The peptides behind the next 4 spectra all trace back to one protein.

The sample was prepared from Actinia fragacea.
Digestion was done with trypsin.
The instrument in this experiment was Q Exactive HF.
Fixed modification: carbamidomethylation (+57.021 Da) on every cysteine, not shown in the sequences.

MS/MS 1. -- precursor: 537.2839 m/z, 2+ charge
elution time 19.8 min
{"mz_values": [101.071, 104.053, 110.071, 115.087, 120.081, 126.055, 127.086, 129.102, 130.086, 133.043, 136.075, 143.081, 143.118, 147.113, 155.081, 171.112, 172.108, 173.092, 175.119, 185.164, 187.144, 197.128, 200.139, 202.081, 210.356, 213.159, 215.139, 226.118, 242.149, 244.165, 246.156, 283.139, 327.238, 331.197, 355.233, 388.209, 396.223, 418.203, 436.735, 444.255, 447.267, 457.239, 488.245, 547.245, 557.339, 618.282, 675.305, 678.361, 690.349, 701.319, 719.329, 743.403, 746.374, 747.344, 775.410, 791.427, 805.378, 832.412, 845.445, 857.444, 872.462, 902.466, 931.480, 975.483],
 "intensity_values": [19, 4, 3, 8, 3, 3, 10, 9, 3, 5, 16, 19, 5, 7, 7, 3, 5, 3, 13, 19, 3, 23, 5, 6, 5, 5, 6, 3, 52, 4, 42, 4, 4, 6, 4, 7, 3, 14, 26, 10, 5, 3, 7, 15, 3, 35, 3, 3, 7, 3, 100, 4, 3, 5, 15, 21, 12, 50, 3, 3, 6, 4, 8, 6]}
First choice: AAVITAEGDAR (0.99)
Peak assignments: 175.119: y1; 246.156: y2; 418.203: y4; 547.245: y5; 618.282: y6; 719.329: y7; 832.412: y8; 931.480: y9; 143.081: b2; 242.149: b3; 355.233: b4; 701.319: y7-18; 457.239: y9-18^2+; 115.087: a2; 327.238: a4; 143.118: int(AV-28); 155.081: int(TA-18); 171.112: int(AV); 173.092: int(TA); 185.164: int(VI-28); 187.144: int(IT-28); 197.128: int(IT-18); 213.159: int(VI); 215.139: int(IT)
Probable second peptide in the scan: MSNGEIPATR (2+, m/z 538.26): 444.255: y4; 557.339: y5; 743.403: y7; 857.444: y8

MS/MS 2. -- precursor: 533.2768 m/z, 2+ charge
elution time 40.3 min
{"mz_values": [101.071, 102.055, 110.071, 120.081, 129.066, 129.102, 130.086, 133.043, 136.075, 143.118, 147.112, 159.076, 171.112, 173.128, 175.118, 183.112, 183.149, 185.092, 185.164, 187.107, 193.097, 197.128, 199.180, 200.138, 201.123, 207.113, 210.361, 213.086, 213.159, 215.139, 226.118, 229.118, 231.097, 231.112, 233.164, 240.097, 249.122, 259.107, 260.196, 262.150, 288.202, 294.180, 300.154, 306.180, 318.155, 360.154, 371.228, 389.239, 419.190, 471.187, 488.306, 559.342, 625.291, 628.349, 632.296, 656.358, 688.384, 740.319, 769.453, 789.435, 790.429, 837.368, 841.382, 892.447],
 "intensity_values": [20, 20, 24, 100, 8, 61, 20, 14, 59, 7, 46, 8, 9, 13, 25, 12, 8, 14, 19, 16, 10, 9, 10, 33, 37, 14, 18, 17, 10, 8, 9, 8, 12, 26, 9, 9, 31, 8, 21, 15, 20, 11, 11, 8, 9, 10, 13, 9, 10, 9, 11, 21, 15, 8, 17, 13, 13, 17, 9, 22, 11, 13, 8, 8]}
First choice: EFTEAVELK (0.99)
Peak assignments: 147.112: y1; 260.196: y2; 389.239: y3; 488.306: y4; 559.342: y5; 688.384: y6; 789.435: y7; 129.102: y1-18; 130.086: y1-17; 371.228: y3-18; 259.107: b2-18; 360.154: b3-18; 102.055: a1; 249.122: a2; 300.154: int(EAV); 120.081: imm F

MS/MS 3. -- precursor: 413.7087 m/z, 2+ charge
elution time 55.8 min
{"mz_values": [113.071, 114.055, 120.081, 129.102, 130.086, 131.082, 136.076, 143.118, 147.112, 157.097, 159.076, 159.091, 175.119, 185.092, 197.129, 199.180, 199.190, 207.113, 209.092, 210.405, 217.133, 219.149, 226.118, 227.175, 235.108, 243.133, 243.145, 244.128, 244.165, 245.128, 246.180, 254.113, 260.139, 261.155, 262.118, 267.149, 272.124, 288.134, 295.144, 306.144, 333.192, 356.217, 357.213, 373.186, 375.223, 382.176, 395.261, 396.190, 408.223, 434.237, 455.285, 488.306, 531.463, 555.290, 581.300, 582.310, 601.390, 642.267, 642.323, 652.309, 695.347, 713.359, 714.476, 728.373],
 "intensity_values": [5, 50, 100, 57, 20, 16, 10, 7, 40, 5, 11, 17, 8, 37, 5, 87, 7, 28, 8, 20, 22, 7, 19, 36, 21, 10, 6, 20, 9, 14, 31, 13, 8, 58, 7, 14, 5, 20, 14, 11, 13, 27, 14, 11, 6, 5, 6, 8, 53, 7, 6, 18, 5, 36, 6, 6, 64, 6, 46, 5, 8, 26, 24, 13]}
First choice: [Acetyl]-AASFFNK (0.99)
Peak assignments: 147.112: y1; 261.155: y2; 408.223: y3; 555.290: y4; 642.323: y5; 713.359: y6; 114.055: b1; 185.092: b2; 272.124: b3; 129.102: y1-18; 130.086: y1-17; 243.145: y2-18; 695.347: y6-18; 254.113: b3-18; 157.097: a2; 244.128: a3; 288.134: int(ASF-18); 306.144: int(ASF); 382.176: int(SFF); 120.081: imm F

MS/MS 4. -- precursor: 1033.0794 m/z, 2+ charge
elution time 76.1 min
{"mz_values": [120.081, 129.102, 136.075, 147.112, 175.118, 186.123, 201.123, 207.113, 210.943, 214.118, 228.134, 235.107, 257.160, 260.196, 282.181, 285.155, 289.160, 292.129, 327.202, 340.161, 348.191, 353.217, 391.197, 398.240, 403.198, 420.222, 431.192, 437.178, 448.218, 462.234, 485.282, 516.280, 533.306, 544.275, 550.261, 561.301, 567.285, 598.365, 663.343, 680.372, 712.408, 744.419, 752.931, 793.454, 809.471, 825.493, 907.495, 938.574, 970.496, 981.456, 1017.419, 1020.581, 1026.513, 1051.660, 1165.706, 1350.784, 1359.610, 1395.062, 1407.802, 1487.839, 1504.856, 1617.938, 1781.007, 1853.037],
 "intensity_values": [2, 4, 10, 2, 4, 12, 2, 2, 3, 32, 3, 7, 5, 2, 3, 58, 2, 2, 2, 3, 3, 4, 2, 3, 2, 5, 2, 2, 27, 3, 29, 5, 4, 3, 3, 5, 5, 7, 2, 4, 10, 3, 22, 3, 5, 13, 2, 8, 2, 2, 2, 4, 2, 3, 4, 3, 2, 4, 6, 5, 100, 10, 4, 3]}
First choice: NVAYLPGGQNLLLNLPVNR (0.99)
Peak assignments: 175.118: y1; 289.160: y2; 485.282: y4; 598.365: y5; 712.408: y6; 825.493: y7; 938.574: y8; 1051.660: y9; 1165.706: y10; 1350.784: y12; 1407.802: y13; 1504.856: y14; 752.931: y14^2+; 1617.938: y15; 809.471: y15^2+; 1781.007: y16; 214.118: b2; 285.155: b3; 448.218: b4; 561.301: b5; 1487.839: y14-17; 744.419: y14-17^2+; 431.192: b4-17; 544.275: b5-17; 186.123: a2; 257.160: a3; 420.222: a4; 533.306: a5; 207.113: int(AY-28); 228.134: int(NL); 235.107: int(AY); 340.161: int(PGGQ); 348.191: int(AYL); 567.285: int(PGGQNL); 136.075: imm Y

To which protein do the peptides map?
Prohibitin (LOC116295634, A0A6P8HVK6, Actinia tenebrosa).

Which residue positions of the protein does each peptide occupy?
AASFFNK (2-8), EFTEAVELK (178-186), AAVITAEGDAR (209-219), NVAYLPGGQNLLLNLPVNR (256-274).

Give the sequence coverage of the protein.
Residue count: 46 covered of 274 total (17%).